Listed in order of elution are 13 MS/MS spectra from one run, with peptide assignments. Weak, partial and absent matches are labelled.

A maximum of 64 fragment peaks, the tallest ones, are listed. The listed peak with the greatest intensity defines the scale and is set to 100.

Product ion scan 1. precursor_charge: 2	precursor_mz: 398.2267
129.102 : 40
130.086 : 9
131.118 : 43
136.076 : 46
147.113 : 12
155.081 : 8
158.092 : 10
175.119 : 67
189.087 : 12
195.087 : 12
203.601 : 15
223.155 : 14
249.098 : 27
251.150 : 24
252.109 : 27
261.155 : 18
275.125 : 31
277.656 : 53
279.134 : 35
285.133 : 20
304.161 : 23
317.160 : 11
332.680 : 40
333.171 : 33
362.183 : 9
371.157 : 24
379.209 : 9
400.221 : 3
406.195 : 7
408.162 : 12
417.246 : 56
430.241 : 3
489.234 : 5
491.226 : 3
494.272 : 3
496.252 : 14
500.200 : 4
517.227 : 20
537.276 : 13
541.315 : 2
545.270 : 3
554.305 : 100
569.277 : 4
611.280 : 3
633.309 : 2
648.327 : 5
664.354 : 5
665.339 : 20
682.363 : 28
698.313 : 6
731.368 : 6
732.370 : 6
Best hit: LHGAIER (fair, 70%); alternatively LHGALER (speculative, 5%)
Leucine and isoleucine cannot be told apart here.
Labelled peaks, assuming the first: y1+ at 175.119, y2+ at 304.161, y3+ at 417.246, y6+ at 682.363, b2+ at 251.150, b4+ at 379.209, y1-NH3+ at 158.092, y3-NH3+ at 400.221, y6-H2O+ at 664.354, y6-NH3+ at 665.339, y6-H2O++ at 332.680, y6-NH3++ at 333.171, a2+ at 223.155

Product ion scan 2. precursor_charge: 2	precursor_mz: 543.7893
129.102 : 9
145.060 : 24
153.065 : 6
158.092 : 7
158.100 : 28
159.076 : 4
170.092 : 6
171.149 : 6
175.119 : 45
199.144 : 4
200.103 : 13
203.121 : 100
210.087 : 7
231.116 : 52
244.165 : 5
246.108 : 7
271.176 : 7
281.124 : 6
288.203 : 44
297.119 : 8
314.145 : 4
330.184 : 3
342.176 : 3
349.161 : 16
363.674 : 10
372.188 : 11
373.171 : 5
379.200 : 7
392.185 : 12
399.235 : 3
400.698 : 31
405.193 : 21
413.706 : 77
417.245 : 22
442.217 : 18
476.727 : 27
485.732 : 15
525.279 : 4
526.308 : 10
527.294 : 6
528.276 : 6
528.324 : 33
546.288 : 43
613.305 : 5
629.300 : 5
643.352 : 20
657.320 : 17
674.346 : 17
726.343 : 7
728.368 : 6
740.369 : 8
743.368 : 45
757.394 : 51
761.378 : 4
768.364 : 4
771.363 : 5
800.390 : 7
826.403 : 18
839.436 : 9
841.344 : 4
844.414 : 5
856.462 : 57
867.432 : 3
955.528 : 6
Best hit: no peptide assigned

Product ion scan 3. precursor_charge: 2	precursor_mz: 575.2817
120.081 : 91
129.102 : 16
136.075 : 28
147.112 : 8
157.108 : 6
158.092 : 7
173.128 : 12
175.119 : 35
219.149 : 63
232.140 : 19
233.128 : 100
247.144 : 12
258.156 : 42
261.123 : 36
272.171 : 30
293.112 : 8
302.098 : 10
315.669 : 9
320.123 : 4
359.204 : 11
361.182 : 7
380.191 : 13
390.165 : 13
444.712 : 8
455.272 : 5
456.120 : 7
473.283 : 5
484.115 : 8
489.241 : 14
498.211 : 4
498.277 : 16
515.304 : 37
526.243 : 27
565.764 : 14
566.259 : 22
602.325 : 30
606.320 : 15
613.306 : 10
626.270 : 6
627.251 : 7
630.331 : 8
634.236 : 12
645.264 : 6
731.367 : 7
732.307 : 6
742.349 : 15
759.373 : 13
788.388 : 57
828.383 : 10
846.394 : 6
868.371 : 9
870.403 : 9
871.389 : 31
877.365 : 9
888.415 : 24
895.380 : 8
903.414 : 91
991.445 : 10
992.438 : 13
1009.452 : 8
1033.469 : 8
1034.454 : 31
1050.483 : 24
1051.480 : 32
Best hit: not identified

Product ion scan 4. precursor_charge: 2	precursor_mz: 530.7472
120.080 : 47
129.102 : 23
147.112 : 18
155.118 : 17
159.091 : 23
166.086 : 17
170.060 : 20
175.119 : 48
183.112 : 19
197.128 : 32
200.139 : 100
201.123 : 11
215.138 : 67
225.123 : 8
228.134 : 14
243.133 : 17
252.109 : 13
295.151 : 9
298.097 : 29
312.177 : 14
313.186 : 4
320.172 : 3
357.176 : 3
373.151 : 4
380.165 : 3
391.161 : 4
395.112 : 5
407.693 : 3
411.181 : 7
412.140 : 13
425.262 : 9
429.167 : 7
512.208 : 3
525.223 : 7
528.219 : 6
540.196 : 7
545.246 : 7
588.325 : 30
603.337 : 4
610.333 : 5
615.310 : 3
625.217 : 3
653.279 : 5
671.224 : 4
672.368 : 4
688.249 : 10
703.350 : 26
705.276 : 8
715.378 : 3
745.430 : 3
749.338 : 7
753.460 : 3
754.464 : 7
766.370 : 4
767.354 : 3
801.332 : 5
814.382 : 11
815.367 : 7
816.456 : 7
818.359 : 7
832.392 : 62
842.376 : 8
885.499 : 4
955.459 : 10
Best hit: unassigned

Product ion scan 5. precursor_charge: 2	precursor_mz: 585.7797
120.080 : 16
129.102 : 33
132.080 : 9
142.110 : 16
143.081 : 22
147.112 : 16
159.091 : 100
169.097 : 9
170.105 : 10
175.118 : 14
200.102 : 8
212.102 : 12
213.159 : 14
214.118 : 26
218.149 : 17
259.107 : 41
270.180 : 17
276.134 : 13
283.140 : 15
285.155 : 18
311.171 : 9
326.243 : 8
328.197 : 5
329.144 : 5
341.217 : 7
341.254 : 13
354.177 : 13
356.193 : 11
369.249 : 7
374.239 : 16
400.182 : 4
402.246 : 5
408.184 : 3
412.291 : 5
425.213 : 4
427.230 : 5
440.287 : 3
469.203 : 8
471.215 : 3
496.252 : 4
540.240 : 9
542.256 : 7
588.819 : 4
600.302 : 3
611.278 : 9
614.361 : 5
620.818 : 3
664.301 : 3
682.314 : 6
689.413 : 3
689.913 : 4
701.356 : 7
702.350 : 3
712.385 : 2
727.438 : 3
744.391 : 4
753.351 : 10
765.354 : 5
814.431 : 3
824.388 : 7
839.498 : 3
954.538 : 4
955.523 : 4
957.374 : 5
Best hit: unidentified

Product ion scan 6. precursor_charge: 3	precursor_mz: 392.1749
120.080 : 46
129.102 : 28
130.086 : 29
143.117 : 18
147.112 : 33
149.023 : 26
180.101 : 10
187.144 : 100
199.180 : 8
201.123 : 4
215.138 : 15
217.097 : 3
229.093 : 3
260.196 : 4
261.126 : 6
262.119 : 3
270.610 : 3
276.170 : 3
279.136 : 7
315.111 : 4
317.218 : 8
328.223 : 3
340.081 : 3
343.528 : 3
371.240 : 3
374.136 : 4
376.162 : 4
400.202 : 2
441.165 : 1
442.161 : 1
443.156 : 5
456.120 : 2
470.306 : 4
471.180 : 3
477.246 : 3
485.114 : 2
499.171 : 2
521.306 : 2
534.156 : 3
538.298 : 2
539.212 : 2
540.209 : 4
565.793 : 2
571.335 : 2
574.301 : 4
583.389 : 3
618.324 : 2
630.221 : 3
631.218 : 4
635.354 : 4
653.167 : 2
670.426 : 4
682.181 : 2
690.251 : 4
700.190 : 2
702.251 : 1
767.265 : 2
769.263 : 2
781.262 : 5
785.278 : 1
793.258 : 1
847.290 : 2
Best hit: no peptide assigned

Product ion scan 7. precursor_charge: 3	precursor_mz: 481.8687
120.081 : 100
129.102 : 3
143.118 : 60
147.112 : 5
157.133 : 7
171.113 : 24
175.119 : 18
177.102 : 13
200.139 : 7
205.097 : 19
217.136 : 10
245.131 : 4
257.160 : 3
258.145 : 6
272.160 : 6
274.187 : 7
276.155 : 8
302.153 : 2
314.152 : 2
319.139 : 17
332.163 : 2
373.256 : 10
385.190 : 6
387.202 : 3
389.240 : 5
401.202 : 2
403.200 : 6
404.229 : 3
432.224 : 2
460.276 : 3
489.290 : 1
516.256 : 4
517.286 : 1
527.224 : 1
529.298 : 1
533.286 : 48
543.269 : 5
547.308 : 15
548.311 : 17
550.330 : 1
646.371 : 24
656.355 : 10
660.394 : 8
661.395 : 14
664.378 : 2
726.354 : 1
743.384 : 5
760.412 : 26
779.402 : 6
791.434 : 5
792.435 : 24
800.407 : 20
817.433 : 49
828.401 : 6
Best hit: unidentified
Several fragments fit a peptide of similar m/z: FGNIC[Carbamidomethyl]VVR, 2+, precursor 482.75. Ions: y1+ at 175.119, b2+ at 205.097, y2+ at 274.187, b3+ at 319.139, y3+ at 373.256, b4+ at 432.224, y4+ at 533.286, y5+ at 646.371, y6+ at 760.412, y7+ at 817.433

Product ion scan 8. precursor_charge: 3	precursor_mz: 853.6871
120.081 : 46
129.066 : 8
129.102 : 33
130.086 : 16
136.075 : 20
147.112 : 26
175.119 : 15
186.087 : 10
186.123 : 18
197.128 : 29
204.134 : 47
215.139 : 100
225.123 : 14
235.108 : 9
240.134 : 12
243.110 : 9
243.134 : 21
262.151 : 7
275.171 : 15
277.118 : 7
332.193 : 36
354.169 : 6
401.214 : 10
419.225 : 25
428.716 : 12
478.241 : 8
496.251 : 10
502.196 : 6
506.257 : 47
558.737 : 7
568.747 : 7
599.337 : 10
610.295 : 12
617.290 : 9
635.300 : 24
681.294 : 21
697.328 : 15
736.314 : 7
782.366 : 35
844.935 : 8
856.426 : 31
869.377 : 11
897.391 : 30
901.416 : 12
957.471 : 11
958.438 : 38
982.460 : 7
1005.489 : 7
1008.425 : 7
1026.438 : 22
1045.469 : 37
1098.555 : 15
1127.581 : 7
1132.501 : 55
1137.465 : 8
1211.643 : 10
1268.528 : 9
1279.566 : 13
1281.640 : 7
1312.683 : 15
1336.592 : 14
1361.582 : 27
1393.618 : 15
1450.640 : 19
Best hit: no peptide assigned

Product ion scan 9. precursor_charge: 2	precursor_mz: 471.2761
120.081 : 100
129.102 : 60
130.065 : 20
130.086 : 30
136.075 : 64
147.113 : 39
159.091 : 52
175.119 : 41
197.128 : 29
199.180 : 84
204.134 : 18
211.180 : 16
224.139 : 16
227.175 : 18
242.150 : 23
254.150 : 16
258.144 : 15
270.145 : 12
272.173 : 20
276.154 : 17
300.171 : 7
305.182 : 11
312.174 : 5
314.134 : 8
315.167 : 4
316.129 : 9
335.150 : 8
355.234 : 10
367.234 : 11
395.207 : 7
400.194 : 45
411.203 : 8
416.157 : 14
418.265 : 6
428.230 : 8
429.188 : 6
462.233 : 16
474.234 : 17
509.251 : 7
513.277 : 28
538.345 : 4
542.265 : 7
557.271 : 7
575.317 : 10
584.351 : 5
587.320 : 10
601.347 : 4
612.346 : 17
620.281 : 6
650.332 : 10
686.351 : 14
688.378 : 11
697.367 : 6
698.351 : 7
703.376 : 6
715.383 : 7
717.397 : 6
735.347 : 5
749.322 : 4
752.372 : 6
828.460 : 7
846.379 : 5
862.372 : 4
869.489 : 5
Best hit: not identified

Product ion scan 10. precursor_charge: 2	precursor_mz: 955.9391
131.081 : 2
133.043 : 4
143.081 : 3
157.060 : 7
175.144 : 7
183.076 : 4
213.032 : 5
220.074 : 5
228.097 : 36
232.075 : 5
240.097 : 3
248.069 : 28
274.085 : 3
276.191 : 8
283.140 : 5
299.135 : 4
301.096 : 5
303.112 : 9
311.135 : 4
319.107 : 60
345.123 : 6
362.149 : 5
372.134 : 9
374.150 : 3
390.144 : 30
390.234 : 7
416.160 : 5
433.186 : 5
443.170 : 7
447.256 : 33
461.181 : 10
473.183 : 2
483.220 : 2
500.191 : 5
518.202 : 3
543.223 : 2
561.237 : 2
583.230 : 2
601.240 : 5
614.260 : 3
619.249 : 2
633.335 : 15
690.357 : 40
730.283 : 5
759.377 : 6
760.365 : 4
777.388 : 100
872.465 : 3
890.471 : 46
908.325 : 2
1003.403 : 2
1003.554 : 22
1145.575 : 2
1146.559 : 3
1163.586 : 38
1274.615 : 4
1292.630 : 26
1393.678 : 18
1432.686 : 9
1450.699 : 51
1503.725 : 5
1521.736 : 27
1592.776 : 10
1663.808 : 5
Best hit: no peptide assigned

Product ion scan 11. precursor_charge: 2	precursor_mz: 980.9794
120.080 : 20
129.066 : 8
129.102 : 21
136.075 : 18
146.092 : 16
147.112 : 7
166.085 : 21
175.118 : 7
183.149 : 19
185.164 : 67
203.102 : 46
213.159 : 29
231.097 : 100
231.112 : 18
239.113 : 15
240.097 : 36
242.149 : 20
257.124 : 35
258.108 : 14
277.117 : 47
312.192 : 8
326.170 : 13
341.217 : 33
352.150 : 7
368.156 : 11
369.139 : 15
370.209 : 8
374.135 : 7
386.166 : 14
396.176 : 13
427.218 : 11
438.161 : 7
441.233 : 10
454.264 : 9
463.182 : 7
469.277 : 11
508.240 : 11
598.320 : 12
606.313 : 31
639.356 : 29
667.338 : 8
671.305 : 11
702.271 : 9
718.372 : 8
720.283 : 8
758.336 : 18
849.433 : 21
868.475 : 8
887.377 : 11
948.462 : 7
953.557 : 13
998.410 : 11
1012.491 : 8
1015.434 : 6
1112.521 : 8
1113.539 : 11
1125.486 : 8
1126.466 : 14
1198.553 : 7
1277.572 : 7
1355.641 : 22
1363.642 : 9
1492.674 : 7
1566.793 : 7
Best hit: no peptide assigned

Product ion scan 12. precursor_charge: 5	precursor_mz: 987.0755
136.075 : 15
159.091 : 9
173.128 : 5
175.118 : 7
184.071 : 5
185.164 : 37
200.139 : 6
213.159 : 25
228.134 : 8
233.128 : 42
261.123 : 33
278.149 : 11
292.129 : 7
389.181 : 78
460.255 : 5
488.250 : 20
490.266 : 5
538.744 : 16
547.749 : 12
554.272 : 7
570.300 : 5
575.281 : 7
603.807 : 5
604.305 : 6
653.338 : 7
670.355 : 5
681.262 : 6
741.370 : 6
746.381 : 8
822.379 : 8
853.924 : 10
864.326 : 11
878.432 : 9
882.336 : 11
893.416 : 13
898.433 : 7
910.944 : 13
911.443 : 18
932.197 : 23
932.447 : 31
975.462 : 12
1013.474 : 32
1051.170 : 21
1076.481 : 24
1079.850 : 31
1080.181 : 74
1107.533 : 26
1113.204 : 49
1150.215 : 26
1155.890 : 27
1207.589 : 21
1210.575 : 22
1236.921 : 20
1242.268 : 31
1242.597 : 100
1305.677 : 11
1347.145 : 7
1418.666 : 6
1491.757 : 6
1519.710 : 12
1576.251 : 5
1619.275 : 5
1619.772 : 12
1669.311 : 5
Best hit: not identified

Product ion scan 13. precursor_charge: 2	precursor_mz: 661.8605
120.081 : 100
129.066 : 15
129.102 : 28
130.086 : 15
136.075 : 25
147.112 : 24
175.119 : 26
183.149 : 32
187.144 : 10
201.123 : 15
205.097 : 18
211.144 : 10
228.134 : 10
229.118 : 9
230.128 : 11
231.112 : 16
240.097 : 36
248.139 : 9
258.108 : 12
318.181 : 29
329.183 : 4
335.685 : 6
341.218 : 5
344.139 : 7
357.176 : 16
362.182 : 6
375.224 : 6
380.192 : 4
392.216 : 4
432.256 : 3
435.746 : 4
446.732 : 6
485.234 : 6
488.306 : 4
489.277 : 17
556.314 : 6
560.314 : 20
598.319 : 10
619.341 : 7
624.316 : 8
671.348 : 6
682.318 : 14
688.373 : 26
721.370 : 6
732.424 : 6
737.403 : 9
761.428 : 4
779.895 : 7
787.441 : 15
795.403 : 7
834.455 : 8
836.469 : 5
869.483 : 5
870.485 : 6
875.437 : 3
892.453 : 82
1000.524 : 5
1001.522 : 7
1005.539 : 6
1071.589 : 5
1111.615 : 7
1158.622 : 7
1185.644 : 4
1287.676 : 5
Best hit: FGLLPLSMTSTR (good, 90%)
Formula: C59H99N15O17S
Theoretical neutral mass: 1321.7064 Da
Mass error: +0.0 ppm
Labelled peaks: y1+ at 175.119, y6+ at 682.318, y7+ at 795.403, y8+ at 892.453, y8++ at 446.732, y9+ at 1005.539, b2+ at 205.097, b3+ at 318.181, y11-NH3+ at 1158.622, imm F at 120.081
Probably co-isolated: QFFSSSLALMHINLSGTK, 3+, precursor 661.01. Ions: y1+ at 147.112, y4+ at 392.216, y6+ at 619.341, y7+ at 732.424, y8+ at 869.483, y9+ at 1000.524

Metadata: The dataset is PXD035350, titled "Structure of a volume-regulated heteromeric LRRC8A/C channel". The study's record names Homo sapiens and Mus musculus. Proteins were digested with trypsin. Data were collected on Orbitrap Exploris 480.